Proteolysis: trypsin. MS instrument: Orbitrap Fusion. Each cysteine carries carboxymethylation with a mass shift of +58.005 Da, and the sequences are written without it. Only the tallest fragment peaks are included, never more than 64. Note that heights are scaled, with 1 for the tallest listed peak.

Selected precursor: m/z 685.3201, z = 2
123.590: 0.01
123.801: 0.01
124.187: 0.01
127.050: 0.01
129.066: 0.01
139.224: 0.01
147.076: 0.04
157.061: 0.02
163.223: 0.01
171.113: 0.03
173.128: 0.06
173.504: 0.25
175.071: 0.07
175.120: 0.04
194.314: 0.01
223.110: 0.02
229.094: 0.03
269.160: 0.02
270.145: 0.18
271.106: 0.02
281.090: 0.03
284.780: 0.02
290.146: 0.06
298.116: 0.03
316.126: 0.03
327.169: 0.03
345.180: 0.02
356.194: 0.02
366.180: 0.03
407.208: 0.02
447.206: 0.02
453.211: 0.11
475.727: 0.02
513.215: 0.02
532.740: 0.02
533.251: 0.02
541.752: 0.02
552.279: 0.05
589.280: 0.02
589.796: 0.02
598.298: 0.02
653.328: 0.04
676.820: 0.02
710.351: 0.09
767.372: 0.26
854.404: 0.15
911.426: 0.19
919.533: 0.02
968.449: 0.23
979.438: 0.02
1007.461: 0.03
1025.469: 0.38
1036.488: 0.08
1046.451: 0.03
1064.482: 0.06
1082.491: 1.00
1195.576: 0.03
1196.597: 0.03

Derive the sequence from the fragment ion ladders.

Precursor m/z 685.3201, charge 2+, neutral mass 1368.626 Da.

y series, read from the C-terminus, beginning at water plus a proton (19.018):
y1 175.120: +156.102 = R
y2 290.146: +115.026 = maybe D
y3 453.211: +163.065 = Y
y4 552.279: +99.068 = V
y5 653.328: +101.049 = T
y6 710.351: +57.023 = G
y7 767.372: +57.021 = G
y8 854.404: +87.032 = S
y9 911.426: +57.022 = G
y10 968.449: +57.023 = G
y11 1025.469: +57.020 = G
y12 1082.491: +57.022 = G
y13 1195.576: +113.085 = L/I
Last y ion to MH+: 174.06 = maybe S + S

Series: b; read from: N-terminus; start: a proton (1.007):
b2 175.071: +174.064 = maybe S + S
b4 345.180: +170.109 = a gap consistent with A + V, or G + L/I

The steps fix (174.064 Da)LGGGGSGGTVY(115.026 Da)R, where a mass stands for residues that they leave open. L = Leu or Ile.

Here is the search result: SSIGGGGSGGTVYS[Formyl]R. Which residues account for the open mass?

SS weighs 174.064, for the gap of 174.064.
S[Formyl] weighs 115.027, for the gap of 115.026.
Peptide mass: 1368.627 Da (calculated).

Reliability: 90%
Peaks accounted for: 147.076 a2; 157.061 b2-H2O; 171.113 internal IG; 175.071 b2; 175.120 y1; 229.094 internal GGGG; 270.145 b3-H2O; 290.146 y2; 327.169 b4-H2O; 345.180 b4; 447.206 y9-H2O(2+); 453.211 y3; 475.727 y10-H2O(2+); 532.740 y12-H2O(2+); 541.752 y12(2+); 552.279 y4; 653.328 y5; 710.351 y6; 767.372 y7; 854.404 y8; 911.426 y9; 968.449 y10; 1007.461 y11-H2O; 1025.469 y11; 1064.482 y12-H2O; 1082.491 y12; 1195.576 y13